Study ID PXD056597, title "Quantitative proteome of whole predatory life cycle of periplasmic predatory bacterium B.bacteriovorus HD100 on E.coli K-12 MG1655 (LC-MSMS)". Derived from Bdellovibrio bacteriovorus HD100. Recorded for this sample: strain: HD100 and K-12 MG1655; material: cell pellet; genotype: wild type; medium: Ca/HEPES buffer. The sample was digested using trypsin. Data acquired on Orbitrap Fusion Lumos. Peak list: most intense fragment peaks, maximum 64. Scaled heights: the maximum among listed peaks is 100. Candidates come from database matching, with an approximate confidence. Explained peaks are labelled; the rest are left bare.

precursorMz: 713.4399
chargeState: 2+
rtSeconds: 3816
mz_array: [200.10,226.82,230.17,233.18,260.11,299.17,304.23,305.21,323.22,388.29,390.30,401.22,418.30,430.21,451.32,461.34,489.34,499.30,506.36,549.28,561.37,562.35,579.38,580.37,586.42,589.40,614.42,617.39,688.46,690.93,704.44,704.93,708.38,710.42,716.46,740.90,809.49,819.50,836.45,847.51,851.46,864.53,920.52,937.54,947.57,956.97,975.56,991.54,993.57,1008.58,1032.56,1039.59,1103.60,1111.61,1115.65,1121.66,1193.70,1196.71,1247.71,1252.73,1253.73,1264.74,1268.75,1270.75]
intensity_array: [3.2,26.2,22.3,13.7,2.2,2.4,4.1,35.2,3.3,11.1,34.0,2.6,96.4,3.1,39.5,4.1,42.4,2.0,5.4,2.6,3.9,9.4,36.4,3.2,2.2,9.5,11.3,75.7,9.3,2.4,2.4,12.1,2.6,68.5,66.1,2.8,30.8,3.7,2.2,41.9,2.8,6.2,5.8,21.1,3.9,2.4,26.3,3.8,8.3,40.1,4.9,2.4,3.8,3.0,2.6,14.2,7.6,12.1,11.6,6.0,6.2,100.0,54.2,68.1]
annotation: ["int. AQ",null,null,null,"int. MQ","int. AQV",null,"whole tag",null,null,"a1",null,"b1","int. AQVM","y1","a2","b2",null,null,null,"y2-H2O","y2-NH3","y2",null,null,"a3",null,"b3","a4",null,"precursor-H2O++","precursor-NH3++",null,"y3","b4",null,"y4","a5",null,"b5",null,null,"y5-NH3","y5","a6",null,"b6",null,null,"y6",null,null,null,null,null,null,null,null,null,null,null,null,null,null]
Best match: [+304.2071]-LAQVMQK[+304.2071]
Confidence: 0.99
Could also be: n/a
Mods: a TMTpro tag on the N-terminus and a TMTpro tag on K7
Elemental formula: C51[13C]14H114N12[15N]4O16S
Calculated mass: 1424.8671 Da
Mass error: -1.3 ppm
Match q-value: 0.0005
Taxon: Bdellovibrio bacteriovorus
Residues whose order the peaks leave open: none